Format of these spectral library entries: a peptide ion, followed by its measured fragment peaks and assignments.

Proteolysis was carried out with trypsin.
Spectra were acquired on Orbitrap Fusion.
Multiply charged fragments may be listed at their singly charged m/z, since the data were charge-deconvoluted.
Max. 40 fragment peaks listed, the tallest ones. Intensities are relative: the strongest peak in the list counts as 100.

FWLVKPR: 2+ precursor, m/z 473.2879
mz=160.04 int=100
mz=178.05 int=94
mz=262.06 int=81
mz=120.08 int=75 (imm F)
mz=179.04 int=68
mz=612.42 int=65 (y5)
mz=129.10 int=55
mz=175.09 int=49
mz=115.02 int=46
mz=210.02 int=41
mz=136.08 int=38
mz=294.03 int=38
mz=147.11 int=36
mz=143.12 int=32
mz=499.33 int=27 (y4)
mz=175.12 int=26 (y1)
mz=110.07 int=22
mz=334.16 int=21 (b2)
mz=220.06 int=20
mz=176.02 int=20
mz=245.08 int=19
mz=161.03 int=18
mz=130.09 int=18
mz=306.16 int=18 (a2)
mz=272.17 int=17 (y2)
mz=221.34 int=17
mz=221.03 int=16
mz=192.01 int=16
mz=246.18 int=15
mz=217.08 int=15
mz=201.12 int=15
mz=130.06 int=15
mz=159.09 int=15 (imm W)
mz=456.06 int=14
mz=400.26 int=11 (y3)
mz=171.05 int=10
mz=187.09 int=10
mz=143.02 int=10
mz=263.04 int=9
mz=255.14 int=9 (y2-NH3)
P(correct): 99%